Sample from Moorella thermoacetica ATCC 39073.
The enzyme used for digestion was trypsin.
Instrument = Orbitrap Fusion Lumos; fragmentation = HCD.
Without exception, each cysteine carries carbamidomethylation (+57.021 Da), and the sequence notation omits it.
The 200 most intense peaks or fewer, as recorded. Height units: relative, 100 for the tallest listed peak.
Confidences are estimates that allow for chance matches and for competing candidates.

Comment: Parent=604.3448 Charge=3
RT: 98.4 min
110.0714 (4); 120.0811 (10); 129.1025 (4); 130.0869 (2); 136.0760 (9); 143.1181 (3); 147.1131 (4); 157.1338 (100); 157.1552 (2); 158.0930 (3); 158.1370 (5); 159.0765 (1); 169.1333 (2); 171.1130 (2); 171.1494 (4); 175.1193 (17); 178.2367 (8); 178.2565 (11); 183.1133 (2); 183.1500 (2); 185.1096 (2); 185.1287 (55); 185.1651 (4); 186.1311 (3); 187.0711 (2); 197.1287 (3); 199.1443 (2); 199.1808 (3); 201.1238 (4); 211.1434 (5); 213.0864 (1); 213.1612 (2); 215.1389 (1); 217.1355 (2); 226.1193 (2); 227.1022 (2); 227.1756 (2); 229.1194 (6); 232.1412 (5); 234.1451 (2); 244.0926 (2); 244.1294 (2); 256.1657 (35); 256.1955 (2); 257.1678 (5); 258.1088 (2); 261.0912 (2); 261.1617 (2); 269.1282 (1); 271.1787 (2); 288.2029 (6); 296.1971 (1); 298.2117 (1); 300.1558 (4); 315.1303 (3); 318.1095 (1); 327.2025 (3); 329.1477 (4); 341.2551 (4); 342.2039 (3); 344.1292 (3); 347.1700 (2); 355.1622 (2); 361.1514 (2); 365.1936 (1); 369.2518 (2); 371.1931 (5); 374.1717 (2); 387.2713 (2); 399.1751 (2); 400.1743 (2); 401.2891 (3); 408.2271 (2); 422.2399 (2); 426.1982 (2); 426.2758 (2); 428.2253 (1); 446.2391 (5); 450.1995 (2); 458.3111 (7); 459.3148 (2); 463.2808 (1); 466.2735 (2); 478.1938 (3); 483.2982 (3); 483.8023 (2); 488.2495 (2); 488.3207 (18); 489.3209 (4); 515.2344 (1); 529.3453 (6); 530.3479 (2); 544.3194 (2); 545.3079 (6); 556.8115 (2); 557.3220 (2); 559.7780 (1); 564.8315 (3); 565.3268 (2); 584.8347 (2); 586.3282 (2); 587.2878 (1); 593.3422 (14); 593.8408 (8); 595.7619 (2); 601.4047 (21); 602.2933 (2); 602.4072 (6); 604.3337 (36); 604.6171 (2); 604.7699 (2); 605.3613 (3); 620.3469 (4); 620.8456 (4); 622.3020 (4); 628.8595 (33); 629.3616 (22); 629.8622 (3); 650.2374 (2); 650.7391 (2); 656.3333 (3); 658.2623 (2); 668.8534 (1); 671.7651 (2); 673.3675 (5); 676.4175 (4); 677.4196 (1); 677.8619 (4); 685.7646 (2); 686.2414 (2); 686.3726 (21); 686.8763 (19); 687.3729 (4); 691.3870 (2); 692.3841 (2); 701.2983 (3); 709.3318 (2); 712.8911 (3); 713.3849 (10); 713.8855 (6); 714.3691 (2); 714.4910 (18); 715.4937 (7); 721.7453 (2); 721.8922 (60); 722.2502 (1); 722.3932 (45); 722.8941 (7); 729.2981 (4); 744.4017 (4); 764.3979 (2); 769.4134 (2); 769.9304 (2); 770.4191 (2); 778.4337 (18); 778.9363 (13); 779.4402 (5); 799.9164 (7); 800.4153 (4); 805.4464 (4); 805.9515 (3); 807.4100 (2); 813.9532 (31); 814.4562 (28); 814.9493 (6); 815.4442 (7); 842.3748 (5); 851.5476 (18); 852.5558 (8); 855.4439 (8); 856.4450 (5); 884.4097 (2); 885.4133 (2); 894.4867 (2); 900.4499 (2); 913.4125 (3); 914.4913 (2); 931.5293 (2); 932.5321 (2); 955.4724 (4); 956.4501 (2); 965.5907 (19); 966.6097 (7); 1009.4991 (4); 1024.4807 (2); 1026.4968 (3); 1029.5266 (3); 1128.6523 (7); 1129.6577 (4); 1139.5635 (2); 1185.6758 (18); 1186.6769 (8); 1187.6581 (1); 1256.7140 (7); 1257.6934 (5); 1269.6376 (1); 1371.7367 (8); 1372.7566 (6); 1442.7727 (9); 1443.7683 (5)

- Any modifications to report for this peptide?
  None to report.

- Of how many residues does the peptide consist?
  17 residues in total.

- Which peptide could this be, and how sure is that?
  AIAIADAGYNHLLSILR
Confidence in the match: confident

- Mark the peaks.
  a2 at 157.1338, y13^2 at 721.8922, b2 at 185.1287, y13^2+i at 722.3932, b3 at 256.1657, y11^2 at 628.8595, y15^2 at 813.9532, y15^2+i at 814.4562, y11^2+i at 629.3616, y5 at 601.4047, y12^2 at 686.3726, y8 at 965.5907, y12^2+i at 686.8763, y7 at 851.5476, y14^2 at 778.4337, y10 at 1185.6758, y4 at 488.3207, y6 at 714.4910, y1 at 175.1193, y10^2 at 593.3422, y14^2+i at 778.9363, y13-17^2 at 713.3849, Y immonium at 136.0760, y13 at 1442.7727, y10^2+i at 593.8408, y10+i at 1186.6769, y7+i at 852.5558, y12 at 1371.7367, y13^2+2i at 722.8941, y11 at 1256.7140, y9 at 1128.6523, y6+i at 715.4937, y2 at 288.2029, y13-17^2+i at 713.8855, y5+i at 602.4072, internal AIAD at 371.1931, b3+i at 257.1678, a2+i at 158.1370, y14^2+2i at 779.4402, y13+i at 1443.7683, y12^2+2i at 687.3729, internal IAD at 300.1558, a4 at 341.2551, y11-17^2 at 620.3469, internal LS at 201.1238, y4+i at 489.3209, H immonium at 110.0714, y11-17^2+i at 620.8456, y12-17^2 at 677.8619, y15-17^2 at 805.4464, y9+i at 1129.6577, y8^2 at 483.2982, y11^2+2i at 629.8622, b2+i at 186.1311, y13-18^2 at 712.8911, internal ADAG at 315.1303, y3 at 401.2891, y9^2 at 564.8315, y1-17 at 158.0930, y15-17^2+i at 805.9515, internal LL-28 at 199.1808, b4 at 369.2518, y2-17 at 271.1787, internal ADA at 258.1088, y8^2+i at 483.8023, internal DAG at 244.0926, internal AD at 187.0711, y7^2 at 426.2758, internal LS-18 at 183.1133, internal LL at 227.1756, internal AD-28 at 159.0765, internal NHL at 365.1936, internal IAI at 298.2117

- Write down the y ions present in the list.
  y1, y2, y3, y4, y5, y6, y7, y8, y9, y10, y11, y12, y13, y14 and y15.

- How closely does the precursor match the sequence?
  Calculation gives m/z 604.3440, hence an error of +1.4 ppm.

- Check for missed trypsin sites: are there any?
  Zero missed sites.